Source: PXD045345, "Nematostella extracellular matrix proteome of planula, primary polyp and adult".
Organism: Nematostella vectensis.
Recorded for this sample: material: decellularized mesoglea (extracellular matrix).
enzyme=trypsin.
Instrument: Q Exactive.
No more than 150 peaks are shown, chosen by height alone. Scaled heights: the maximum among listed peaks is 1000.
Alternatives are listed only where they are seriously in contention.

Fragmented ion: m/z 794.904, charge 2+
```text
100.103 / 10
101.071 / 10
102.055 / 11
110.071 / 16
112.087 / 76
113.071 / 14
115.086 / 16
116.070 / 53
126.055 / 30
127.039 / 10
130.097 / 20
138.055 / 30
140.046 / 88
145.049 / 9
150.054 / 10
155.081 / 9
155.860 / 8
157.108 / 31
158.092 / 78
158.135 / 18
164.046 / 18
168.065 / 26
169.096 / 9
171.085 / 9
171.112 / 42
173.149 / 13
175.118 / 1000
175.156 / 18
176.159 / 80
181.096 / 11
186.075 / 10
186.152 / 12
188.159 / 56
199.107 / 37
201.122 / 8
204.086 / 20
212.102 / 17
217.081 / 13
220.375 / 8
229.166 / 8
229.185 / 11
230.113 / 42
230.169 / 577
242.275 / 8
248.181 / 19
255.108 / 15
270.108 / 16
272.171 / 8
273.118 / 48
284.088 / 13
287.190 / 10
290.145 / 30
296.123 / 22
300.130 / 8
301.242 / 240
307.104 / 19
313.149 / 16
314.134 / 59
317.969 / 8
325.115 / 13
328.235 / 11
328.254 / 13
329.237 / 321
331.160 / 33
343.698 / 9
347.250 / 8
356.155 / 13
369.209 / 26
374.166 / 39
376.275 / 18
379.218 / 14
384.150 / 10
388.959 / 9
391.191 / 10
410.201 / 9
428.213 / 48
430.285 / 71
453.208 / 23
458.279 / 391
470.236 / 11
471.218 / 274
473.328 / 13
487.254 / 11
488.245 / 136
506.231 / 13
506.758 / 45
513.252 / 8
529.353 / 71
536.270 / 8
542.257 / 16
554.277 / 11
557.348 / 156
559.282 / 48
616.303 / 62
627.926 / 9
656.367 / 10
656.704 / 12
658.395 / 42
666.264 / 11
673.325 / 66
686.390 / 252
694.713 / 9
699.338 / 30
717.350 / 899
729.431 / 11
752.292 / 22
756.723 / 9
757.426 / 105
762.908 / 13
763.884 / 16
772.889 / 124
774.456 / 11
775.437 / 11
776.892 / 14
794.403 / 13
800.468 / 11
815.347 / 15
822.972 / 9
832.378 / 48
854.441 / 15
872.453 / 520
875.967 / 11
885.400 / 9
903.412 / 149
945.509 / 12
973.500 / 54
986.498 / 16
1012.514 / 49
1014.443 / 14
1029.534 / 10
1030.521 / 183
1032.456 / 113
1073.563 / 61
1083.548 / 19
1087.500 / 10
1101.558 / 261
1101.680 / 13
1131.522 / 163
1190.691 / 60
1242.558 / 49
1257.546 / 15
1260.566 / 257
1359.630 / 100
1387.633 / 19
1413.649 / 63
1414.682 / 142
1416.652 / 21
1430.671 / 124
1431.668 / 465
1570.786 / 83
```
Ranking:
1. (+229.16)-VEVEADTGAPTDR	99%
Mods: a TMT 6/10/11-plex tag on the N-terminus
Calculated monoisotopic mass: 1587.7943 Da
Matched intensity: 75%
Bond coverage: 12 of 12
From protein: long-chain-fatty-acid--CoA ligase (NEMVEDRAFT_v1g231022, A7SW65)
Organism: Nematostella vectensis
Ions assigned:
imm. E 102.055
imm. R-NH3 112.087
y1-H2O 157.108
y1-NH3 158.092
internal AP 169.096
internal PT-CO 171.112
y1 175.118
internal PT-H2O 181.096
internal PT 199.107
internal TGA-H2O 212.102
internal DT 217.081
internal TGA 230.113
whole tag 230.169
y2-NH3 273.118
y2 290.145
internal PTD-H2O 296.123
a1 301.242
internal PTD 314.134
b1 329.237
y3-NH3 374.166
y3 391.191
a2 430.285
b2 458.279
y4-H2O 470.236
y4-NH3 471.218
y4 488.245
a3 529.353
y5-NH3 542.257
b3 557.348
y5 559.282
y6 616.303
a4 658.395
b4 686.390
y7-H2O 699.338
y7 717.350
a5 729.431
b5 757.426
y8-NH3 815.347
y8 832.378
b6-H2O 854.441
b6 872.453
y9-H2O 885.400
y9 903.412
a7 945.509
b7 973.500
b8-H2O 1012.514
y10-H2O 1014.443
b8 1030.521
y10 1032.456
a9 1073.563
b9-H2O 1083.548
b9 1101.558
y11 1131.522
y12-H2O 1242.558
y12 1260.566
b12 1414.682